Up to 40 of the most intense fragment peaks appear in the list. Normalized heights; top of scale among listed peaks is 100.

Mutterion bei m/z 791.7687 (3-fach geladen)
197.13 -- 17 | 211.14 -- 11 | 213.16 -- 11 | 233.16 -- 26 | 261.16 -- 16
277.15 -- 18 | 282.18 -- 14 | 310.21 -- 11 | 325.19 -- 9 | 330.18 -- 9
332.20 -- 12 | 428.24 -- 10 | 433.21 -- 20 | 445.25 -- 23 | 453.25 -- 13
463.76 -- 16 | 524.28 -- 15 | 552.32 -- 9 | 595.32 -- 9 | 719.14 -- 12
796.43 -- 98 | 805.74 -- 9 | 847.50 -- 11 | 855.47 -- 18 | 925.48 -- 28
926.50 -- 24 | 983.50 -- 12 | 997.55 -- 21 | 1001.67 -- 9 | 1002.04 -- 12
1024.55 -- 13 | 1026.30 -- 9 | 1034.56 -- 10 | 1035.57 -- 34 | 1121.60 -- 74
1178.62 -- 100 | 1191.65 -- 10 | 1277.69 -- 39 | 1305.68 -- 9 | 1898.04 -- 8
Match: FLAAAGPVGAAAVVGPVEPFYLTR, almost certain
Chemical formula: C113H173N27O29
Mass error: -2.1 ppm
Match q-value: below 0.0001
From protein: Uncharacterized protein (CT0912, Q8KDY2)
Protein positions: 291-314
Organism: Chlorobaculum tepidum
Order not fixed by the main ion series: F1-L2, A4-A10, P19-F20, Y21-R24
Matched peaks:
552.32,y4
796.43,y6 +PF
925.48,y7 +E
1024.55,y8 +V
1121.60,y9 +P
1178.62,y10 +G
1277.69,y11 +V
261.16,b2 +FL
332.20,b3 +A
855.47,b10
997.55,b12 +AA
233.16,a2
197.13,PV internal
277.15,YL internal
325.19,AGPV internal

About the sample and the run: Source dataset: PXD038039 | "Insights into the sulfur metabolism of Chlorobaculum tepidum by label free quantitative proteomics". This one is from Chlorobaculum tepidum TLS. The sample: material: whole cell lysate; time: 40 hours post incubation. Digestion enzyme: trypsin. Spectra were acquired by HCD fragmentation.